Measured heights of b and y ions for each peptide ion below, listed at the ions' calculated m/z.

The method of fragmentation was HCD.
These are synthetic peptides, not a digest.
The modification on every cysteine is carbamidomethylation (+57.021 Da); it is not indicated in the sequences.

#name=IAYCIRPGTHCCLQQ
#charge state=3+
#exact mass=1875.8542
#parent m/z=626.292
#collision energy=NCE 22
m/z (Th)  Relative intensity  assignment
147.0764  50  y1
185.1284  35  b2
275.1350  8  y2
348.1918  2  b3
389.2074  3  b6^2
508.2224  2  b4
548.2497  2  y4
628.7848  4  y10^2
665.3132  2  b11^2
685.3268  6  y11^2
745.3285  13  b12^2
765.3422  20  y12^2
777.4076  5  b6
801.8705  40  b13^2
846.8738  100  y13^2
865.8998  87  b14^2
882.3923  49  y14^2
1032.5295  2  b9
1100.4612  4  y9
1169.5884  2  b10
//

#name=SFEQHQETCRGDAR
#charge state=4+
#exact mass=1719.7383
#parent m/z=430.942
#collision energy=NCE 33
m/z (Th)  Relative intensity  assignment
175.1190  18  y1
235.1077  13  b2
246.1561  100  y2
367.6718  7  y6^2
410.5195  54  y10^3
418.1956  30  y7^2
482.7169  28  y8^2
496.2199  27  y12^3
545.2427  25  y13^3
546.7462  61  y9^2
615.2756  54  y10^2
679.3049  15  y11^2
//

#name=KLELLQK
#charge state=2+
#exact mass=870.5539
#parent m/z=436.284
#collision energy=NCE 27
m/z (Th)  Relative intensity  assignment
147.1128  38  y1
242.1863  9  b2
275.1714  19  y2
299.2021  1  b5^2
363.2314  1  b6^2
371.2289  8  b3
372.2367  2  y6^2
388.2554  15  y3
484.3130  14  b4
501.3395  21  y4
597.3970  25  b5
630.3821  74  y5
725.4556  13  b6
743.4662  100  y6
//

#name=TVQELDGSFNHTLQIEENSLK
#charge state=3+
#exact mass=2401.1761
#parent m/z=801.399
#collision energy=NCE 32
m/z (Th)  Relative intensity  assignment
147.1128  58  y1
201.1234  100  b2
260.1969  30  y2
329.1819  55  b3
347.2289  23  y3
458.2245  45  b4
461.2718  39  y4
590.3144  44  y5
656.3488  32  y11^2
713.3702  17  y12^2
719.3570  57  y6
832.4411  56  y7
858.9312  96  y15^2
916.4447  86  y16^2
960.4996  50  y8
972.9867  64  y17^2
1037.5081  57  y18^2
1073.5837  43  y9
1101.5374  28  y19^2
1174.6313  51  y10
1311.6903  23  y11
//

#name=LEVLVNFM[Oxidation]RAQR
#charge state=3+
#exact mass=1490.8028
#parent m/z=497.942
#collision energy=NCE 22
m/z (Th)  Relative intensity  assignment
175.1190  1  y1
243.1339  33  b2
339.1792  1  y5^2
342.2024  8  b3
412.7134  1  y6^2
455.2864  2  b4
469.7349  6  y7^2
519.2691  17  y8^2
575.8111  34  y9^2
625.3453  100  y10^2
689.8666  19  y11^2
//

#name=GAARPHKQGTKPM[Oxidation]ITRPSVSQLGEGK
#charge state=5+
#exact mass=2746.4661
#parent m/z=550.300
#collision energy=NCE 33
m/z (Th)  Relative intensity  assignment
129.0659  17  b2
147.1128  30  y1
204.1343  100  y2
295.6615  9  b6^2
333.1768  5  y3
356.2041  14  b4
359.7090  85  b7^2
378.2160  4  b11^3
390.1983  33  y4
410.5669  7  b12^3
423.7383  26  b8^2
452.2490  5  b9^2
503.2824  31  y5
539.2872  46  y15^3
566.8203  40  b11^2
579.3173  6  y11^2
590.3157  97  b6
629.8411  10  y12^2
631.3409  10  y6
634.6753  30  y18^3
644.3513  9  b18^3
677.3615  43  y19^3
677.3741  43  b19^3
686.3832  23  y13^2
706.3847  23  b20^3
720.0598  11  y20^3
749.0709  64  b21^3
786.7656  12  b22^3
805.7728  22  b23^3
808.4272  22  y15^2
//

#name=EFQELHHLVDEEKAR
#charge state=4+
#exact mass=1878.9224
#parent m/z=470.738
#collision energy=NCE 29
m/z (Th)  Relative intensity  assignment
175.1190  41  y1
187.6292  10  y3^2
246.1561  35  y2
252.1505  33  y4^2
316.6718  15  y5^2
366.1964  25  y9^3
374.1852  12  y6^2
374.2510  21  y3
411.8827  96  y10^3
423.7194  32  y7^2
449.5774  88  y11^3
480.2614  36  y8^2
492.5916  100  y12^3
503.2936  12  y4
535.2778  35  y13^3
548.7909  86  y9^2
584.3005  88  y14^3
617.3204  26  y10^2
632.3362  40  y5
673.8624  13  y11^2
747.3632  50  y6
846.4316  21  y7
//

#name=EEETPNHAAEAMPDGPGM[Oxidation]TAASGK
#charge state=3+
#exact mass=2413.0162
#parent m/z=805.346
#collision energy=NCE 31
m/z (Th)  Relative intensity  assignment
147.1128  41  y1
204.1343  15  y2
259.0925  15  b2
291.1663  17  y3
362.2034  17  y4
418.2025  34  y9^2
433.2405  13  y5
446.7133  19  y10^2
534.2882  18  y6
552.7531  78  y12^2
590.2493  12  b11^2
681.3236  15  y7
835.3978  37  y9
837.3373  11  b7
892.4193  56  y10
908.3745  24  b8
979.4116  15  b9
1007.4462  18  y11
1104.4990  100  y12
1108.4541  37  b10
1179.4912  70  b11
1310.5317  60  b12
//